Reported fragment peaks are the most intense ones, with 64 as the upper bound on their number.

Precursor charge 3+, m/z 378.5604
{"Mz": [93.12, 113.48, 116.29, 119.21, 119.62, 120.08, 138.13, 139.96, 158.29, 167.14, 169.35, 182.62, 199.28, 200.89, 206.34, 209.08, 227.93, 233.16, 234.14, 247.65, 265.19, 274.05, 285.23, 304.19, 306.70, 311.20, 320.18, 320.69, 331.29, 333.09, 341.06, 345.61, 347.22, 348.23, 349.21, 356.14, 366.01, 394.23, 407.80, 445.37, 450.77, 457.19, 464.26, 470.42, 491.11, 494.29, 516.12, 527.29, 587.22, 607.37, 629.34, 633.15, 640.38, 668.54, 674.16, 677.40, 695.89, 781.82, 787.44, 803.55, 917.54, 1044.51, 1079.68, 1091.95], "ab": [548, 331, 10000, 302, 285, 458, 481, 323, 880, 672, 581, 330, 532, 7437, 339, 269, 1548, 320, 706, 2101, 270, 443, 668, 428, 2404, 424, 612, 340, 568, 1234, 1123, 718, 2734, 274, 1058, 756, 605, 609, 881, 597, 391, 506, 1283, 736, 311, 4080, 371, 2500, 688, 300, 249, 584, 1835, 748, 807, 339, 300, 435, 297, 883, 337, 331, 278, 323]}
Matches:
1. YHLLIFLSK (confidence 75%)
2. anything else (confidence 25%)
Observed mass: 1132.659 Da
Assigned peaks: {"Imm-F": 120.08, "y2": 234.14, "y4++": 247.65, "y5++": 304.19, "b5++": 320.69, "b6++": 394.23, "b7++": 450.77, "y4": 494.29, "b4": 527.29, "b5": 640.38, "b6": 787.44}

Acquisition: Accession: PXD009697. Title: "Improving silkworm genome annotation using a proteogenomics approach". The sample was obtained from Bombyx mori. Protein cleavage by trypsin. These spectra were measured on LTQ Orbitrap.